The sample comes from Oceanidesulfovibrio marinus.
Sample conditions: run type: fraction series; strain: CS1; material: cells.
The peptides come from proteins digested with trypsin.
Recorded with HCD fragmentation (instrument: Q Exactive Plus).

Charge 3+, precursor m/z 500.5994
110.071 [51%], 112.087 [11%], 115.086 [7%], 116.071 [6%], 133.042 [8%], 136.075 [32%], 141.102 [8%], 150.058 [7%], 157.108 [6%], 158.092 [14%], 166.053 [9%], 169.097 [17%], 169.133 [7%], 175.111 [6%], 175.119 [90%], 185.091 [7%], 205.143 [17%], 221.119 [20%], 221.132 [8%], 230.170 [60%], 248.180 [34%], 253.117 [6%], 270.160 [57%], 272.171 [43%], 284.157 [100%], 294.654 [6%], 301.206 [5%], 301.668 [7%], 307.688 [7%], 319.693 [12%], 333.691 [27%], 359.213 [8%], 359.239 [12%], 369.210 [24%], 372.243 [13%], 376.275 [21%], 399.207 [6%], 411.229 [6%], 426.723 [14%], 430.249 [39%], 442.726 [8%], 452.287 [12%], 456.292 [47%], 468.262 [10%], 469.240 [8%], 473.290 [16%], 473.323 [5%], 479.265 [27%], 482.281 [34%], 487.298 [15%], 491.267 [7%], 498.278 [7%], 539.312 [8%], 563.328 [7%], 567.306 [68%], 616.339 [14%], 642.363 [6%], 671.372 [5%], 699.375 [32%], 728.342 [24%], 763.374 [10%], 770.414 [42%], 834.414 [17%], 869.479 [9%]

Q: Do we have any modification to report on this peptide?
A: Yes. Modification(s): a TMT 6/10/11-plex tag on the N-terminus and oxidation on M6.

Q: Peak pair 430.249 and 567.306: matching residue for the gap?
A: Subtraction gives 137.057, which matches the residue mass of histidine (H) (137.059).

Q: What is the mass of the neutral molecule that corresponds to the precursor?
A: 1498.776 Da, from (m/z − 1.00728) × 3.

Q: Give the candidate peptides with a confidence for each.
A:
  [+229.1629]-EAHVAM[+15.9949]EQALR, 0.99

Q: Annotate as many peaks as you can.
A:
110.071,imm H
112.087,imm R-NH3
157.108,y1-H2O
158.092,y1-NH3
175.119,y1
230.170,cleaved tag
284.157,b3(2+)
333.691,b4(2+)
359.213,b1
359.239,y3
369.210,b5(2+)
430.249,b2
442.726,b6(2+)
479.265,precursor-CH4SO(3+)
487.298,y4
539.312,a3
567.306,b3
616.339,y5
699.375,y6-CH4SO
763.374,y6
770.414,y7-CH4SO
834.414,y7
869.479,y8-CH4SO

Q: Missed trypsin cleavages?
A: It has none.